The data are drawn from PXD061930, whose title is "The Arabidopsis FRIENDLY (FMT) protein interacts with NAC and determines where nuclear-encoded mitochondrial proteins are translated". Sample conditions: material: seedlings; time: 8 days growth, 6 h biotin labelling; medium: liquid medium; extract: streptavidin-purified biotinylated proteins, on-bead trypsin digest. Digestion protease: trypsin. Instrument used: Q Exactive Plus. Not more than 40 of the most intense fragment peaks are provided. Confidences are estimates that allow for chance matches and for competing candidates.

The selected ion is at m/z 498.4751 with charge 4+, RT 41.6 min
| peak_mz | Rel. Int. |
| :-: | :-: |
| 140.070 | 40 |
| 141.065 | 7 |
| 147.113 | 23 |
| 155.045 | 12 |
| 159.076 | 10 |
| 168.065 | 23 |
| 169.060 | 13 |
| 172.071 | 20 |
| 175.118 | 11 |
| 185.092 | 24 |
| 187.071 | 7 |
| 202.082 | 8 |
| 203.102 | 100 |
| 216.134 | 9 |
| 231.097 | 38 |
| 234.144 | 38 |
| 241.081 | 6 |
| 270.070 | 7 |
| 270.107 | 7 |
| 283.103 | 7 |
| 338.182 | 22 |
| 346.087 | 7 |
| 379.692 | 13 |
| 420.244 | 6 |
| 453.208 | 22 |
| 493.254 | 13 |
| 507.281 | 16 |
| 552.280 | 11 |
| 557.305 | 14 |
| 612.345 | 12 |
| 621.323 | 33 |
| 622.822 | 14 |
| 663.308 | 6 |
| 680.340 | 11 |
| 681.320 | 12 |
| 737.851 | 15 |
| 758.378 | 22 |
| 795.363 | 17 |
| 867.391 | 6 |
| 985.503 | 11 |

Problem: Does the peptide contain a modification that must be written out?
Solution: No reportable modification.

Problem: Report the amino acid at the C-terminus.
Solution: K, that is, lysine.

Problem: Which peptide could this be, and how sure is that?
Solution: TEGNDDDMKNLHNSSVSK (prob. 99%)

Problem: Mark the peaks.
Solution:
  147.113 y1
  234.144 y2
  420.244 y4
  507.281 y5
  621.323 y6
  758.378 y7
  379.692 y7^2+
  985.503 y9
  493.254 y9^2+
  557.305 y10^2+
  622.822 y11^2+
  680.340 y12^2+
  737.851 y13^2+
  795.363 y14^2+
  231.097 b2
  216.134 y2-H2O
  270.107 b3-H2O
  203.102 a2
  159.076 int EG-CO
  169.060 int EG-H2O
  172.071 int GN
  187.071 int EG
  202.082 int NS
  346.087 int DDD

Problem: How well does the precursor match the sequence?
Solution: The computed m/z is 498.4747; the error is therefore +0.8 ppm.

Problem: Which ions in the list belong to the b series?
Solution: b2.